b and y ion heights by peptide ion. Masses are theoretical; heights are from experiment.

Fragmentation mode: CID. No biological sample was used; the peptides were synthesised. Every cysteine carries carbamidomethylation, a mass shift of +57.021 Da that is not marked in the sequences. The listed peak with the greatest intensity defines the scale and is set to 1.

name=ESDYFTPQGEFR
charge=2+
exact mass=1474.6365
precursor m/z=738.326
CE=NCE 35
|| Ion m/z || int || label ||
|| 834.410 || 1.000 || y7 ||
|| 733.363 || 0.550 || y6 ||
|| 981.479 || 0.460 || y8 ||
|| 642.241 || 0.300 || b5 ||
|| 322.187 || 0.190 || y2 ||
|| 508.251 || 0.130 || y4 ||
|| 495.172 || 0.070 || b4 ||
|| 1144.542 || 0.070 || y9 ||
|| 1154.464 || 0.060 || b10 ||
|| 673.804 || 0.050 || y11++ ||
|| 332.109 || 0.040 || b3 ||
|| 968.400 || 0.040 || b8 ||
|| 451.230 || 0.030 || y3 ||
|| 630.288 || 0.030 || y10++ ||
|| 636.310 || 0.030 || y5 ||
|| 1301.532 || 0.030 || b11 ||
|| 572.775 || 0.020 || y9++ ||
|| 1259.569 || 0.020 || y10 ||
|| 491.243 || 0.010 || y8++ ||
|| 1025.421 || 0.010 || b9 ||

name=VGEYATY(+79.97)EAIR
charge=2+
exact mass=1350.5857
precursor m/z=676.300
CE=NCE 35
|| Ion m/z || int || label ||
|| 832.360 || 1.000 || y6 ||
|| 903.397 || 0.960 || y7 ||
|| 1066.460 || 0.430 || y8 ||
|| 731.312 || 0.400 || y5 ||
|| 286.140 || 0.210 || b3 ||
|| 520.240 || 0.210 || b5 ||
|| 449.203 || 0.190 || b4 ||
|| 533.734 || 0.190 || y8++ ||
|| 488.283 || 0.160 || y4 ||
|| 1177.481 || 0.150 || b10 ||
|| 288.203 || 0.120 || y2 ||
|| 1064.397 || 0.120 || b9 ||
|| 626.766 || 0.110 || y10++ ||
|| 359.240 || 0.080 || y3 ||
|| 598.255 || 0.080 || y9++ ||
|| 864.318 || 0.070 || b7 ||
|| 416.684 || 0.060 || y6++ ||
|| 621.288 || 0.060 || b6 ||
|| 452.202 || 0.050 || y7++ ||
|| 993.360 || 0.050 || b8 ||
|| 1252.525 || 0.030 || y10 ||
|| 1195.503 || 0.010 || y9 ||

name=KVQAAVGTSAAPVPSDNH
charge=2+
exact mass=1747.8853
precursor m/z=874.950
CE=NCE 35
|| Ion m/z || int || label ||
|| 569.231 || 1.000 || y5 ||
|| 1180.668 || 1.000 || b13 ||
|| 765.353 || 0.630 || y7 ||
|| 984.547 || 0.620 || b11 ||
|| 842.473 || 0.560 || b9 ||
|| 1152.528 || 0.430 || y12 ||
|| 836.390 || 0.360 || y8 ||
|| 797.415 || 0.310 || b17++ ||
|| 810.902 || 0.260 || y17++ ||
|| 913.510 || 0.260 || b10 ||
|| 597.372 || 0.240 || b6 ||
|| 1251.596 || 0.160 || y13 ||
|| 994.459 || 0.150 || y10 ||
|| 1479.780 || 0.130 || b16 ||
|| 1593.823 || 0.110 || b17 ||
|| 761.368 || 0.100 || y16++ ||
|| 907.427 || 0.100 || y9 ||
|| 755.441 || 0.080 || b8 ||
|| 1322.634 || 0.080 || y14 ||
|| 498.303 || 0.070 || b5 ||
|| 740.394 || 0.070 || b16++ ||
|| 1095.506 || 0.070 || y11 ||
|| 385.147 || 0.050 || y3 ||
|| 541.304 || 0.050 || b12++ ||
|| 654.393 || 0.050 || b7 ||
|| 1393.671 || 0.050 || y15 ||
|| 454.217 || 0.040 || y9++ ||
|| 668.300 || 0.040 || y6 ||
|| 1620.798 || 0.040 || y17 ||
|| 270.120 || 0.030 || y2 ||
|| 356.229 || 0.030 || b3 ||
|| 457.259 || 0.030 || b10++ ||
|| 472.179 || 0.030 || y4 ||
|| 492.777 || 0.030 || b11++ ||
|| 626.302 || 0.030 || y13++ ||
|| 639.364 || 0.030 || b14++ ||
|| 682.880 || 0.030 || b15++ ||
|| 697.339 || 0.030 || y15++ ||
|| 1081.600 || 0.030 || b12 ||
|| 1364.753 || 0.030 || b15 ||
|| 421.740 || 0.020 || b9++ ||
|| 427.266 || 0.020 || b4 ||
|| 497.733 || 0.020 || y10++ ||
|| 576.768 || 0.010 || y12++ ||
|| 1277.721 || 0.010 || b14 ||

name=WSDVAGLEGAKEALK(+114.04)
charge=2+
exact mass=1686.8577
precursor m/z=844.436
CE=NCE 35
|| Ion m/z || int || label ||
|| 1427.717 || 1.000 || b14 ||
|| 1129.621 || 0.770 || y10 ||
|| 830.473 || 0.730 || y7 ||
|| 959.516 || 0.690 || y8 ||
|| 1200.658 || 0.600 || y11 ||
|| 702.414 || 0.420 || y5 ||
|| 261.156 || 0.400 || y1 ||
|| 1314.632 || 0.390 || b13 ||
|| 374.240 || 0.340 || y2 ||
|| 729.357 || 0.230 || b7 ||
|| 1243.595 || 0.200 || b12 ||
|| 707.880 || 0.180 || y13++ ||
|| 773.452 || 0.160 || y6 ||
|| 986.458 || 0.160 || b10 ||
|| 389.146 || 0.150 || b3 ||
|| 1072.600 || 0.150 || y9 ||
|| 559.251 || 0.140 || b5 ||
|| 445.277 || 0.110 || y3 ||
|| 574.320 || 0.110 || y4 ||
|| 650.367 || 0.110 || y12++ ||
|| 858.399 || 0.110 || b8 ||
|| 1114.553 || 0.110 || b11 ||
|| 488.214 || 0.080 || b4 ||
|| 714.362 || 0.080 || b14++ ||
|| 751.396 || 0.080 || y14++ ||
|| 1299.727 || 0.080 || y12 ||
|| 915.421 || 0.050 || b9 ||
|| 600.833 || 0.040 || y11++ ||
|| 616.273 || 0.040 || b6 ||
|| 274.119 || 0.030 || b2 ||
|| 536.803 || 0.030 || y9++ ||
|| 565.314 || 0.030 || y10++ ||
|| 1414.754 || 0.030 || y13 ||
|| 622.301 || 0.020 || b12++ ||
|| 657.820 || 0.020 || b13++ ||
|| 415.740 || 0.010 || y7++ ||
|| 557.780 || 0.010 || b11++ ||

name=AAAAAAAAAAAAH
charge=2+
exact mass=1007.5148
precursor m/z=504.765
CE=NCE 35
|| Ion m/z || int || label ||
|| 795.411 || 1.000 || y10 ||
|| 440.225 || 0.620 || y5 ||
|| 640.341 || 0.580 || b9 ||
|| 369.188 || 0.550 || y4 ||
|| 711.378 || 0.510 || b10 ||
|| 427.230 || 0.500 || b6 ||
|| 653.337 || 0.500 || y8 ||
|| 569.304 || 0.490 || b8 ||
|| 582.299 || 0.470 || y7 ||
|| 298.151 || 0.370 || y3 ||
|| 356.193 || 0.310 || b5 ||
|| 724.374 || 0.280 || y9 ||
|| 469.246 || 0.230 || y12++ ||
|| 511.262 || 0.220 || y6 ||
|| 498.267 || 0.200 || b7 ||
|| 285.156 || 0.180 || b4 ||
|| 782.416 || 0.150 || b11 ||
|| 433.728 || 0.140 || y11++ ||
|| 214.119 || 0.110 || b3 ||
|| 227.114 || 0.080 || y2 ||
|| 853.453 || 0.070 || b12 ||
|| 866.448 || 0.070 || y11 ||
|| 156.077 || 0.050 || y1 ||
|| 398.209 || 0.050 || y10++ ||
|| 327.172 || 0.020 || y8++ ||

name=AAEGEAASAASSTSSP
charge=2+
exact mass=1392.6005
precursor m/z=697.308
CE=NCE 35
|| Ion m/z || int || label ||
|| 829.369 || 1.000 || b10 ||
|| 600.262 || 0.757 || b7 ||
|| 1278.544 || 0.743 || b15 ||
|| 794.353 || 0.714 || y9 ||
|| 636.284 || 0.686 || y7 ||
|| 565.246 || 0.671 || y6 ||
|| 687.294 || 0.600 || b8 ||
|| 758.332 || 0.386 || b9 ||
|| 936.427 || 0.371 || y11 ||
|| 865.390 || 0.286 || y10 ||
|| 916.401 || 0.271 || b11 ||
|| 529.225 || 0.243 || b6 ||
|| 458.188 || 0.200 || b5 ||
|| 1191.512 || 0.157 || b14 ||
|| 478.214 || 0.143 || y5 ||
|| 707.321 || 0.129 || y8 ||
|| 1122.491 || 0.129 || y13 ||
|| 1104.480 || 0.086 || b13 ||
|| 290.135 || 0.071 || y3 ||
|| 1003.433 || 0.071 || b12 ||
|| 272.124 || 0.057 || b3 ||
|| 203.103 || 0.043 || y2 ||
|| 391.182 || 0.043 || y4 ||
|| 329.146 || 0.029 || b4 ||

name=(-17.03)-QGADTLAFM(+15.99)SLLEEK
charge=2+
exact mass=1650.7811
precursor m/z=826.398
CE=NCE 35
|| Ion m/z || int || label ||
|| 1012.502 || 1.000 || y8 ||
|| 1083.539 || 0.970 || y9 ||
|| 640.294 || 0.660 || b7 ||
|| 718.398 || 0.510 || y6 ||
|| 1247.598 || 0.490 || b12 ||
|| 865.434 || 0.450 || y7 ||
|| 934.398 || 0.400 || b9 ||
|| 518.282 || 0.390 || y4 ||
|| 405.198 || 0.350 || y3 ||
|| 787.362 || 0.340 || b8 ||
|| 456.173 || 0.320 || b5 ||
|| 569.257 || 0.280 || b6 ||
|| 1196.623 || 0.190 || y10 ||
|| 1376.640 || 0.190 || b13 ||
|| 1134.514 || 0.150 || b11 ||
|| 276.155 || 0.120 || y2 ||
|| 631.366 || 0.120 || y5 ||
|| 1021.430 || 0.100 || b10 ||
|| 1505.683 || 0.100 || b14 ||
|| 649.339 || 0.080 || y11++ ||
|| 598.815 || 0.070 || y10++ ||
|| 770.882 || 0.060 || y14++ ||
|| 706.853 || 0.040 || y12++ ||
|| 355.125 || 0.030 || b4 ||
|| 506.755 || 0.030 || y8++ ||
|| 742.371 || 0.030 || y13++ ||
|| 433.220 || 0.020 || y7++ ||
|| 1297.671 || 0.020 || y11 ||